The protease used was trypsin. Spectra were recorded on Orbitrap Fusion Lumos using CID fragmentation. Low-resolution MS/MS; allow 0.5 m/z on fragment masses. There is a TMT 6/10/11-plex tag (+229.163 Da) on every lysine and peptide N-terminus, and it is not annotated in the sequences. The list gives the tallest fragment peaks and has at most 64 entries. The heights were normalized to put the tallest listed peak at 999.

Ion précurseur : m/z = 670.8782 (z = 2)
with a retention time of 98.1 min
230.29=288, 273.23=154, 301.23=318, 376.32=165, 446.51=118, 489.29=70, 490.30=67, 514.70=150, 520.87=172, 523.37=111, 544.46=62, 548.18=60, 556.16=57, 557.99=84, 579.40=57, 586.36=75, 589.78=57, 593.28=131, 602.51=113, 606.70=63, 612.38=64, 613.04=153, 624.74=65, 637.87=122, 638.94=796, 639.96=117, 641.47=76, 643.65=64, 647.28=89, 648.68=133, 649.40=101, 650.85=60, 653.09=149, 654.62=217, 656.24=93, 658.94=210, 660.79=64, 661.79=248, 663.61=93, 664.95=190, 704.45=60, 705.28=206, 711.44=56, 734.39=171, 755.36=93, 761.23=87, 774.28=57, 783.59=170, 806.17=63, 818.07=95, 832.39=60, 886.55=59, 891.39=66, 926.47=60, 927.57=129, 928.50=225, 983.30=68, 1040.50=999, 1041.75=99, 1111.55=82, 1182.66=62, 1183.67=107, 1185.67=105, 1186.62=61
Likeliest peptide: APGMTMFK, firm, 99%
Calculated monoisotopic mass: 1339.7398 Da | Mass error: +1.5 ppm | Matched intensity: 31% | Bond coverage: 6 of 7 | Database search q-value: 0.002 | Measured neutral mass: 1339.742 Da | Order taken from the database: P2-G3
Fragment annotation:
273.23 → a1
301.23 → b1
376.32 → y1
520.87 → y7²⁺
523.37 → y2
586.36 → b4
654.62 → y3
661.79 → p-H2O²⁺
755.36 → y4
886.55 → y5
926.47 → y6-NH3
1040.50 → y7